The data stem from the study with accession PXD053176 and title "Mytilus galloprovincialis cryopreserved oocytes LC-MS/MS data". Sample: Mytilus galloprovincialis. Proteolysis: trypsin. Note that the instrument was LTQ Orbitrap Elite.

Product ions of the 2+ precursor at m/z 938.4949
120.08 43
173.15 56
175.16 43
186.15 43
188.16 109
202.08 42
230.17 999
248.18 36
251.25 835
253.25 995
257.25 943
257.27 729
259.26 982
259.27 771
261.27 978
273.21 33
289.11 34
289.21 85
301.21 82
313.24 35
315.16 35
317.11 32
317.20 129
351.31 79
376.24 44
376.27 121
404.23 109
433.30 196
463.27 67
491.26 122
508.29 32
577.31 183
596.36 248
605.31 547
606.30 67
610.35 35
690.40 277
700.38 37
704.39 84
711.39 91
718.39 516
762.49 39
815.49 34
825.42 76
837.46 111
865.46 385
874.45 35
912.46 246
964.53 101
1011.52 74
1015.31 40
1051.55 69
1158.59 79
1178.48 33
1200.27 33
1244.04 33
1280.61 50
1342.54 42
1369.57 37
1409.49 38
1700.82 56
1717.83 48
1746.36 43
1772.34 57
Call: [TMT6plex]-SSSNLFVSNDYGK[TMT6plex], firm
Mods: a TMT 6/10/11-plex tag on the N-terminus and a TMT 6/10/11-plex tag on K13 | Calculated monoisotopic mass: 1874.9780 Da | Mass error: -1.5 ppm | Intensity explained: 40% | Bond coverage: 12 of 12 | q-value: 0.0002 | Source protein: Sortilin-related receptor (MGAL_10B015520, A0A8B6DU92) | Position in protein: 125-137 | Order not shown by the fragments: none
Marked peaks:
  120.08 imm F
  230.17 cleaved tag
  289.11 internal SSN
  289.21 a1
  315.16 internal SNL
  317.11 internal SND
  317.20 b1
  376.24 a2
  376.27 y1
  404.23 b2
  433.30 y2
  463.27 a3
  491.26 b3
  577.31 a4
  596.36 y3
  605.31 b4
  690.40 a5
  700.38 b5-H2O
  711.39 y4
  718.39 b5
  825.42 y5
  837.46 a6
  865.46 b6
  912.46 y6
  964.53 b7
  1011.52 y7
  1051.55 b8
  1158.59 y8
  1280.61 b10